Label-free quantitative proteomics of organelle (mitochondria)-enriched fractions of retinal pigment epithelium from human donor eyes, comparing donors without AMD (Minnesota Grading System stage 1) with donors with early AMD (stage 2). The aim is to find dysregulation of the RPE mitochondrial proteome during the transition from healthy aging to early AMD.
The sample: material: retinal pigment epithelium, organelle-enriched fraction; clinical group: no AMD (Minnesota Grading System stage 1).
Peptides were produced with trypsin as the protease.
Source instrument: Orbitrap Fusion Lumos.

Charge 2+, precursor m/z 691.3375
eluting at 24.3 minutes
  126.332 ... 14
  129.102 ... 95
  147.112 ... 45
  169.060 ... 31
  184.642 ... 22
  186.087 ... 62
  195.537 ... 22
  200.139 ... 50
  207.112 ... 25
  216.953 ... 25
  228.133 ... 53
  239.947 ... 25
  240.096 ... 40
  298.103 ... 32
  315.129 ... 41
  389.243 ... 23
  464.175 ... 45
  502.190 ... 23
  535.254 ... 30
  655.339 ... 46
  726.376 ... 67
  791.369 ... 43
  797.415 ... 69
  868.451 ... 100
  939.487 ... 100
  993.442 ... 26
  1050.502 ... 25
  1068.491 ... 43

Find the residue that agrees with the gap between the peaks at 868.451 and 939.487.
The interval measures 71.036 and matches alanine (A), residue mass 71.037.

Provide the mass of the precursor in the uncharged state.
Neutral mass = 2 × (m/z − 1.00728) = 1380.660 Da.

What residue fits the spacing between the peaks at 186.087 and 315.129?
With a residue mass of 129.043, glutamate (E) matches the gap of 129.042.

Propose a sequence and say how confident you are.
1. ANEQAAAAHELEK: 0.99

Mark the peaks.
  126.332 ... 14 [?]
  129.102 ... 95 [y1-H2O]
  147.112 ... 45 [y1]
  169.060 ... 31 [b2-NH3]
  184.642 ... 22 [?]
  186.087 ... 62 [b2]
  195.537 ... 22 [?]
  200.139 ... 50 [?]
  207.112 ... 25 [?]
  216.953 ... 25 [?]
  228.133 ... 53 [?]
  239.947 ... 25 [?]
  240.096 ... 40 [?]
  298.103 ... 32 [b3-NH3]
  315.129 ... 41 [b3]
  389.243 ... 23 [y3]
  464.175 ... 45 [?]
  502.190 ... 23 [?]
  535.254 ... 30 [?]
  655.339 ... 46 [y5]
  726.376 ... 67 [y6]
  791.369 ... 43 [?]
  797.415 ... 69 [y7]
  868.451 ... 100 [y8]
  939.487 ... 100 [y9]
  993.442 ... 26 [b10]
  1050.502 ... 25 [?]
  1068.491 ... 43 [?]

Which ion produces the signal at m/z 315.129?
At m/z 315.129 the ion is b3, which denotes the first 3 residues (ANE), charge 1+.